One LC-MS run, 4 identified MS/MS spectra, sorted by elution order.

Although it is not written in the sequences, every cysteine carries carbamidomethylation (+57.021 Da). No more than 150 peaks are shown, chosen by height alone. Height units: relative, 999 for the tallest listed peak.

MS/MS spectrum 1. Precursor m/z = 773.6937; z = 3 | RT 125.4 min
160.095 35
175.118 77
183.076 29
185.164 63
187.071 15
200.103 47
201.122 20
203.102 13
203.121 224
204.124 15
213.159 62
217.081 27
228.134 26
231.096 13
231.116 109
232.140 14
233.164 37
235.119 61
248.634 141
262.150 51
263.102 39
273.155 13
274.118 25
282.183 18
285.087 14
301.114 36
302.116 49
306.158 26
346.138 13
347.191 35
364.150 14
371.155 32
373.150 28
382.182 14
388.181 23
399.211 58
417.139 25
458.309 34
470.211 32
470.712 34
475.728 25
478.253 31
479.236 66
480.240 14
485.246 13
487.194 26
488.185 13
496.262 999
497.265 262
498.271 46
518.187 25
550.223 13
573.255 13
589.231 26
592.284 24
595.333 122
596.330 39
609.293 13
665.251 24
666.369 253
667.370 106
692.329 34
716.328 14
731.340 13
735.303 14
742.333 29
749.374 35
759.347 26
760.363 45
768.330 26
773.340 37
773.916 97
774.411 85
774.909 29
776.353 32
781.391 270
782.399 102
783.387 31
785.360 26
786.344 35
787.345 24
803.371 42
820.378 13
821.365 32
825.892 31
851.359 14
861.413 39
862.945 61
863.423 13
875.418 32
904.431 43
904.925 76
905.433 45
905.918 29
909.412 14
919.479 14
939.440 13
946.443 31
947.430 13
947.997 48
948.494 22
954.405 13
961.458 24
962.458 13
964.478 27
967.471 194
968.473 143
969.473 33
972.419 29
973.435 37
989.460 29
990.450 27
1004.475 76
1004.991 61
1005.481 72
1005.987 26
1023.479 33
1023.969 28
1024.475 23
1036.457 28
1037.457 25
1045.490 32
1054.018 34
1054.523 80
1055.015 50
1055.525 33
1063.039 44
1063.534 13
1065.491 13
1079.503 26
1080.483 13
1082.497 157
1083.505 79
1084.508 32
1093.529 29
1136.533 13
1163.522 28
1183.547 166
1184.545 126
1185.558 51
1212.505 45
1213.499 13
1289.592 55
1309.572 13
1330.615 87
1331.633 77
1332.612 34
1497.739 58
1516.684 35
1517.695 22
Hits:
1. (+43.01)-VMTKDGQWFTDWDAVPHSR (99%)
Modified residues: carbamylation on the N-terminus
Explained intensity: 57%
Order not shown by the fragments: V1-M2, T3-Q7
Annotation: y1 (175.118), int DA (187.071), int TD (217.081), int PH (235.119), y4++ (248.634), y2 (262.150), b2 (274.118), int DGQ (301.114), int DW (302.116), int FTD-H2O (346.138), int FTD (364.150), int WDA (373.150), y3-NH3 (382.182), y3 (399.211), int DWD (417.139), y8-NH3++ (475.728), y4-H2O (478.253), y4-NH3 (479.236), y4-NH3 isotope (480.240), b4-H2O (485.246), int DGQW (487.194), y4 (496.262), y4 isotope (497.265), y4 2nd isotope (498.271), int TDWD (518.187), y10++ (592.284), y5 (595.333), y6 (666.369), y6 isotope (667.370), y7 (781.391), y7 isotope (782.399), b7-H2O (785.360), b7-NH3 (786.344), b7-NH3 isotope (787.345), b7 (803.371), a8 (961.458), a8 isotope (962.458), y8 (967.471), y8 isotope (968.473), y8 2nd isotope (969.473), b8-NH3 (972.419), b8 (989.460), y17++ (1023.479), y9-NH3 (1065.491), y18-NH3++ (1080.483), y9 (1082.497), y9 isotope (1083.505), y9 2nd isotope (1084.508), b9 (1136.533), y10 (1183.547), y10 isotope (1184.545), y10 2nd isotope (1185.558), y11 (1330.615), y12 (1516.684), y12 isotope (1517.695)

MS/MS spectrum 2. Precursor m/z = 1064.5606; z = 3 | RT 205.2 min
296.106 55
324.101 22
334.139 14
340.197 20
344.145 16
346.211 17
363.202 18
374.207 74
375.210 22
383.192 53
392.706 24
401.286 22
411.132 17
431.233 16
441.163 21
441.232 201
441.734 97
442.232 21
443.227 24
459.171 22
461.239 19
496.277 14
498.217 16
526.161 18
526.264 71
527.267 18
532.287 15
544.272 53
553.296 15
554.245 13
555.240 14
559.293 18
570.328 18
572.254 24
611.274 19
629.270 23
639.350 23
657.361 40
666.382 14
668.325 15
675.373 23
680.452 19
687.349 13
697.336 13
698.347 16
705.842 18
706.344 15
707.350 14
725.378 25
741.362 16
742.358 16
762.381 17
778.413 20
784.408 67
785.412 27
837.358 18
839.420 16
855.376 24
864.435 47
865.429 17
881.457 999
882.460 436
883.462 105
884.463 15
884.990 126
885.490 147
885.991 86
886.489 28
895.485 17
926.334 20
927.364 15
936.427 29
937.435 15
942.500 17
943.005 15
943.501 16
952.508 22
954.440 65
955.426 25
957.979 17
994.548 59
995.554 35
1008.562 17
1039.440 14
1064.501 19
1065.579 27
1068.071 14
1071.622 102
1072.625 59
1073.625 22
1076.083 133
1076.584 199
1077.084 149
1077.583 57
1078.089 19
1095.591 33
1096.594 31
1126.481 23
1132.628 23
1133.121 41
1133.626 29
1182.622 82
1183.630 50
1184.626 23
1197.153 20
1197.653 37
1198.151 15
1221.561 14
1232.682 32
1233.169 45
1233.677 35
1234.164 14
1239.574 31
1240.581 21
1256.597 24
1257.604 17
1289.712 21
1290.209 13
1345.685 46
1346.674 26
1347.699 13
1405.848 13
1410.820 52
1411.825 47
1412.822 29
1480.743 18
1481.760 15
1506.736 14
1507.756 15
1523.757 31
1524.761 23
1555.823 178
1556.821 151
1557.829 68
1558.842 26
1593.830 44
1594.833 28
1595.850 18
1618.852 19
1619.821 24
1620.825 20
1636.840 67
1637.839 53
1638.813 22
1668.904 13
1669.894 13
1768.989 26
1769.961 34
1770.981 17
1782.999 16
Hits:
1. EVDDLGPEVGDIK(+43.01)IIPLYSTLPPQQQQR (99%)
Modified residues: carbamylation on K13
Explained intensity: 57%
Order not shown by the fragments: E1-D3, P7-E8, G10-D11, P16-L17, Q26-R28
Annotation: b3 (344.145), int PLY (374.207), int PLY isotope (375.210), int DLGP (383.192), y6++ (392.706), y3 (431.233), b4-H2O (441.163), y7++ (441.232), y7++ isotope (441.734), y7++ 2nd isotope (442.232), b4 (459.171), int PLYS (461.239), int PEVGD (498.217), b5-H2O (554.245), y4 (559.293), b5 (572.254), b6 (629.270), int PLYSTL (675.373), y5 (687.349), b13++ (705.842), b13++ isotope (706.344), int PPQQQQ (707.350), b14++ (762.381), y13++ (778.413), y6 (784.408), y6 isotope (785.412), b8-H2O (837.358), b8 (855.376), y7-NH3 (864.435), y7 (881.457), y7 isotope (882.460), y7 2nd isotope (883.462), y7 3rd isotope (884.463), b9-H2O (936.427), b9-H2O isotope (937.435), b9 (954.440), y8 (994.548), y8 isotope (995.554), y9 (1095.591), y9 isotope (1096.594), b11 (1126.481), y10 (1182.622), y10 isotope (1183.630), y10 2nd isotope (1184.626), b12-H2O (1221.561), b12 (1239.574), b12 isotope (1240.581), y11 (1345.685), b14-NH3 (1506.736), b14 (1523.757), b14 isotope (1524.761), y13 (1555.823), y13 isotope (1556.821), y13 2nd isotope (1557.829), y13 3rd isotope (1558.842), b15-NH3 (1619.821), b15-NH3 isotope (1620.825), b15 (1636.840), b15 isotope (1637.839), y14 (1668.904), y14 isotope (1669.894)
Likely co-fragmented peptide: CYSDSLAEIPAVDPNFPNKPPLTFDIIR (3+), giving b2 (324.101), y3 (401.286), b3 (411.132), b4 (526.161), b9 (1039.440), y9 (1071.622)

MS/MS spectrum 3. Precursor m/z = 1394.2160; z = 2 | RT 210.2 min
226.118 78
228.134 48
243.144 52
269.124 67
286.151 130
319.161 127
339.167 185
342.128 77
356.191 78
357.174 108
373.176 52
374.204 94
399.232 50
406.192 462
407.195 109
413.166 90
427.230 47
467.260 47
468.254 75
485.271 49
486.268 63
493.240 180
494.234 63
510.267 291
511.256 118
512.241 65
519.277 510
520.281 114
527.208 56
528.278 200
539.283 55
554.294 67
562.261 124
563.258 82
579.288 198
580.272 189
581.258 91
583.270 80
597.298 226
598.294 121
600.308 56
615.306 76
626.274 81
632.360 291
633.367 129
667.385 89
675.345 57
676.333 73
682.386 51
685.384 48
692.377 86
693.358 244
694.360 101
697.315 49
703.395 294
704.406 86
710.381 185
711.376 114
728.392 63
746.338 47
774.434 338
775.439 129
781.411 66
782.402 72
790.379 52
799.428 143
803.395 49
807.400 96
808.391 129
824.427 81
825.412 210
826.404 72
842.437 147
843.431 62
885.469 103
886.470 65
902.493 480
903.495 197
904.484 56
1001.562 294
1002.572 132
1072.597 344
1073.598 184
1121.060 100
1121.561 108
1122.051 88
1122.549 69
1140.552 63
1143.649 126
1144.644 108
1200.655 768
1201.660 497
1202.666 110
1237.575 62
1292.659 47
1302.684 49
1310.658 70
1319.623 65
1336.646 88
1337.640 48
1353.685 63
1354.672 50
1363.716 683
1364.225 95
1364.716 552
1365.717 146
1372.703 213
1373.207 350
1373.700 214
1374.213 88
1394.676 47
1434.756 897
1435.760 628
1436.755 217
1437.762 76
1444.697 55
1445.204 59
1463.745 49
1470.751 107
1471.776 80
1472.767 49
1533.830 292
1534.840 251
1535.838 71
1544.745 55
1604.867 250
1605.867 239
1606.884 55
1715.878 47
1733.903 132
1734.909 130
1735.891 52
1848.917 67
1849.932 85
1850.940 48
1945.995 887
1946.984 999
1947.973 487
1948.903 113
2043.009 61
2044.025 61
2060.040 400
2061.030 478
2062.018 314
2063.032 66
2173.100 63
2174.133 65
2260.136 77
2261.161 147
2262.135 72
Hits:
1. ELNK(+43.01)SINPDEAVAYGAAVQAAILSGDK (99%)
Modified residues: carbamylation on K4
Explained intensity: 73%
Order not shown by the fragments: E1-N3, G25-K27
Annotation: int LN (228.134), int NK(+43.01) (286.151), y3 (319.161), b3-H2O (339.167), int PDE (342.128), b3 (357.174), int LNK(+43.01) (399.232), y4 (406.192), y4 isotope (407.195), int PDEA (413.166), int LNK(+43.01)S (486.268), b4-H2O (510.267), b4-NH3 (511.256), y5 (519.277), y5 isotope (520.281), b4 (528.278), int PDEAVA (583.270), b5-H2O (597.298), b5 (615.306), y6 (632.360), y6 isotope (633.367), y7-H2O (685.384), y7 (703.395), b6-H2O (710.381), b6-NH3 (711.376), b6 (728.392), y8 (774.434), y8 isotope (775.439), b7-H2O (824.427), b7-NH3 (825.412), b7 (842.437), y9-NH3 (885.469), y9-NH3 isotope (886.470), y9 (902.493), y9 isotope (903.495), y10 (1001.562), y10 isotope (1002.572), y11 (1072.597), y11 isotope (1073.598), y12 (1143.649), y12 isotope (1144.644), y13 (1200.655), y13 isotope (1201.660), y13 2nd isotope (1202.666), b11-NH3 (1237.575), b12-NH3 (1336.646), b12-NH3 isotope (1337.640), y14 (1363.716), y14 isotope (1364.716), y14 2nd isotope (1365.717), y15 (1434.756), y15 isotope (1435.760), y15 2nd isotope (1436.755), y15 3rd isotope (1437.762), y16 (1533.830), y16 isotope (1534.840), y16 2nd isotope (1535.838), y17 (1604.867), y17 isotope (1605.867), y17 2nd isotope (1606.884), y18-H2O (1715.878), y18 (1733.903), y18 isotope (1734.909), y19 (1848.917), y19 isotope (1849.932), y19 2nd isotope (1850.940), y20 (1945.995), y20 isotope (1946.984), y20 2nd isotope (1947.973), y21-NH3 (2043.009), y21-NH3 isotope (2044.025), y21 (2060.040), y21 isotope (2061.030), y21 2nd isotope (2062.018), y21 3rd isotope (2063.032), y22 (2173.100), y23 (2260.136)

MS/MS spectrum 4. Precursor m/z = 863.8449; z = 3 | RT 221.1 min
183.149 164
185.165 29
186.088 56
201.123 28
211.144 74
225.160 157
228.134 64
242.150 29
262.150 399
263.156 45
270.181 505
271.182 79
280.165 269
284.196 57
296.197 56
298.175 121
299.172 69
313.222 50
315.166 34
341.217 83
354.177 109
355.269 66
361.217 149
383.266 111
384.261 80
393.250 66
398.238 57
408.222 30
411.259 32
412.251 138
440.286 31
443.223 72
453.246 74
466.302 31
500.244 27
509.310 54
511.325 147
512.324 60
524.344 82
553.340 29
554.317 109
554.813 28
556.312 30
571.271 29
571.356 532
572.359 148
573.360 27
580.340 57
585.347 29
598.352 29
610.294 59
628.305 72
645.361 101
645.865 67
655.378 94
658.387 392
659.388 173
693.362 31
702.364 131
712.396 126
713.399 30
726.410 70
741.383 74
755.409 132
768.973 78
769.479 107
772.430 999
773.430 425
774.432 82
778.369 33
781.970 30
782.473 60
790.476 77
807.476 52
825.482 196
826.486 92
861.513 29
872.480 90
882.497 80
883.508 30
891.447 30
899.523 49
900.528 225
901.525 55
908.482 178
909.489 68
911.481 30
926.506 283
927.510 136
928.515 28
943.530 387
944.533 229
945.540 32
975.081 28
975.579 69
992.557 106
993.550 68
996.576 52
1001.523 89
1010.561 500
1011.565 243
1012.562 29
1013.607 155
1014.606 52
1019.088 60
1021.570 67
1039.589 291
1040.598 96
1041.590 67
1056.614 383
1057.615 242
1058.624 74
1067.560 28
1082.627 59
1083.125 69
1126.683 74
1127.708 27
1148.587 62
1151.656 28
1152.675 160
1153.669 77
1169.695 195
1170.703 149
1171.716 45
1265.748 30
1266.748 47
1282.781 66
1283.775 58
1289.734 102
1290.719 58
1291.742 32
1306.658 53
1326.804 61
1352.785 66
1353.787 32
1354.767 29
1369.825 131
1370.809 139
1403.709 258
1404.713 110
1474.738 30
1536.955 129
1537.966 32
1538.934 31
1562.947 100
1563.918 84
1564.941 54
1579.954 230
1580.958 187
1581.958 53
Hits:
1. VAVLGASGGIGQPLSLLLK(+43.01)NSPLVSR (99%)
Modified residues: carbamylation on K19
Explained intensity: 69%
Order not shown by the fragments: V1-V3, P13-L14, P22-L23, S25-R26
Annotation: int PL-CO (183.149), int GQ (186.088), int LS (201.123), int PL (211.144), int GGI (228.134), int LGA (242.150), y2 (262.150), y2 isotope (263.156), b3 (270.181), b3 isotope (271.182), int PLS-H2O (280.165), int AVL (284.196), int PLS (298.175), int IGQ (299.172), int SGGI (315.166), int AVLG (341.217), a4 (355.269), y3 (361.217), b4 (383.266), int PLSL (411.259), b5 (440.286), b6 (511.325), b6 isotope (512.324), int PLSLL (524.344), y5-H2O (553.340), y5 (571.356), y5 isotope (572.359), y5 2nd isotope (573.360), b7-H2O (580.340), y10++ (585.347), b7 (598.352), b8 (655.378), y6 (658.387), y6 isotope (659.388), b9 (712.396), b9 isotope (713.399), y7-NH3 (755.409), y7 (772.430), y7 isotope (773.430), y7 2nd isotope (774.432), y14-NH3++ (781.970), y14++ (790.476), b10-H2O (807.476), b10 (825.482), b10 isotope (826.486), b11 (882.497), b11 isotope (883.508), y8-NH3 (926.506), y8-NH3 isotope (927.510), y8-NH3 2nd isotope (928.515), y8 (943.530), y8 isotope (944.533), y8 2nd isotope (945.540), b12-H2O (992.557), y19++ (996.576), b12 (1010.561), b12 isotope (1011.565), b12 2nd isotope (1012.562), y9-NH3 (1039.589), y9-NH3 isotope (1040.598), y9 (1056.614), y9 isotope (1057.615), y9 2nd isotope (1058.624), y23-H2O++ (1151.656), y10-NH3 (1152.675), y10-NH3 isotope (1153.669), y10 (1169.695), y10 isotope (1170.703), y10 2nd isotope (1171.716), y11-NH3 (1265.748), y11-NH3 isotope (1266.748), y11 (1282.781), y11 isotope (1283.775), y12-NH3 (1352.785), y12-NH3 isotope (1353.787), y12 (1369.825), y14 (1579.954), y14 isotope (1580.958), y14 2nd isotope (1581.958)

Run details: Sample species: Homo sapiens. Experimental condition: strain: LoVo. Cleavage enzyme: trypsin. Precursor fragmentation: HCD.